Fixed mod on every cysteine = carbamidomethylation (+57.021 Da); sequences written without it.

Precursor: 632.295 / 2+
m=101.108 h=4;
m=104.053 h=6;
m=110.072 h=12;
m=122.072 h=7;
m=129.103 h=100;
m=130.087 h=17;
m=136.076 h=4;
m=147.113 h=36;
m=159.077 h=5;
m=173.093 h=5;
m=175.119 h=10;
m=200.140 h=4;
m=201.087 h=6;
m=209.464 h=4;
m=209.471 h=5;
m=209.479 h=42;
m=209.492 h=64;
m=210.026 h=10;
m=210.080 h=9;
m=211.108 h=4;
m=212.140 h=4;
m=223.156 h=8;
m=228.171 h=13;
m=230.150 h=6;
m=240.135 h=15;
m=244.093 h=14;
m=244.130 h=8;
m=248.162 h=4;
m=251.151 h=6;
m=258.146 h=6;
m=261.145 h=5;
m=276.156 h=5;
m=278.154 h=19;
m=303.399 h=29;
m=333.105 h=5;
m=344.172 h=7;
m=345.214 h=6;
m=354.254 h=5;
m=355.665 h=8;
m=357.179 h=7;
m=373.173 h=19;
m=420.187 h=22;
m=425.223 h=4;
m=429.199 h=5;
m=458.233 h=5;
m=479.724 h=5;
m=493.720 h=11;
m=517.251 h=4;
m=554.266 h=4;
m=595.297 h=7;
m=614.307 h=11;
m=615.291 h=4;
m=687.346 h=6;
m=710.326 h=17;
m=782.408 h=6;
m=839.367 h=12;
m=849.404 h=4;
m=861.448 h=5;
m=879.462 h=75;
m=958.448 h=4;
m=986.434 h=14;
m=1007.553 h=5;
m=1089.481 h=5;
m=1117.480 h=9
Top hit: RATEHDEFMK, probability 0.99
Modified residues: none
Formula: C53H82N16O18S
Bond coverage: 6 of 9
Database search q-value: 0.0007
Protein's organism: Drosophila melanogaster
Order not shown by the fragments: R1-E4
Matched peaks: 101.108: imm(K) | 104.053: imm(M) | 110.072: imm(H) | 129.103: y1-H2O | 130.087: y1-NH3 | 147.113: y1 | 278.154: y2 | 355.665: b6++ | 420.187: b7++ | 425.223: y3 | 458.233: b4 | 493.720: b8++ | 554.266: y4 | 595.297: b5 | 710.326: b6 | 839.367: b7 | 958.448: a8 | 986.434: b8 | 1089.481: a9 | 1117.480: b9

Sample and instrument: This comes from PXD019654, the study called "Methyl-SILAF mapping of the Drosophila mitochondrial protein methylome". The specimen is from Drosophila melanogaster. The protease used was trypsin. Fragmentation technique: HCD.